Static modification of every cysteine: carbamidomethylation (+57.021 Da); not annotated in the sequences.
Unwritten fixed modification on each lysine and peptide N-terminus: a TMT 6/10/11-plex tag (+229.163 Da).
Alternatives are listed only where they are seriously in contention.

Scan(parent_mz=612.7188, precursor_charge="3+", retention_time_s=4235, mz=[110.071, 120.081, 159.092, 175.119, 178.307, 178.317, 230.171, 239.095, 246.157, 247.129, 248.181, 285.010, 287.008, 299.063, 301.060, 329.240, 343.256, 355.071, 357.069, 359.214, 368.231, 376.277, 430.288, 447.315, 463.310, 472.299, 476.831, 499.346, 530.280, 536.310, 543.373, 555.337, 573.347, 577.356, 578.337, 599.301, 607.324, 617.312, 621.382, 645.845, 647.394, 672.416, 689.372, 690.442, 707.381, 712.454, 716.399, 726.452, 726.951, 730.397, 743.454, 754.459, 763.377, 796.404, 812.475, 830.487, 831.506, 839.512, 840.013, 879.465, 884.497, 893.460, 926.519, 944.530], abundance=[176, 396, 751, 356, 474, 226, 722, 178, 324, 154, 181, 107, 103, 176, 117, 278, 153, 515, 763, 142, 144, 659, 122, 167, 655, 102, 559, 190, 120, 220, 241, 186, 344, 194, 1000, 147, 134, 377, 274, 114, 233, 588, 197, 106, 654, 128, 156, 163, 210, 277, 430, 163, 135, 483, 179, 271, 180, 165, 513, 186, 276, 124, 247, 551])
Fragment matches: 175.119 y1; 230.171 tag ion; 329.240 b1; 368.231 y3-NH3; 430.288 b2; 476.831 y6²⁺; 543.373 b3; 621.382 b7²⁺; 647.394 y9²⁺; 726.452 b9²⁺; 726.951 b9²⁺ isotope; 754.459 y11²⁺; 884.497 b6
Candidates, best first:
* VTIPEDKPLPLR, 99%
Mods: only the fixed ones | Molecular formula: C79[13C]8H148N18[15N]2O22 | Explained intensity: 20% | Backbone bonds with an ion: 7 of 11 | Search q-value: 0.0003 | Stretches of unproven order: P4-D6, P8-L9, P10-L11
Likely also present: EITVASNWEDSK, 3+, precursor 613.00. Ions: 376.277 y1; 463.310 y2; 472.299 b2; 573.347 b3; 578.337 y3; 672.416 b4; 707.381 y4; 743.454 b5; 830.487 b6; 893.460 y5; 944.530 b7

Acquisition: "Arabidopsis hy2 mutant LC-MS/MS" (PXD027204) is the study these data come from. Organism of origin: Arabidopsis thaliana. Sample conditions: strain: Col-4; material: seedlings; genotype: wild type; medium: half-strength Murashige and Skoog, 1% sucrose, agar; fraction: 5. Proteins were subjected to digestion with trypsin. Mass spectrometer: Orbitrap Fusion Lumos. Fragmentation method: HCD.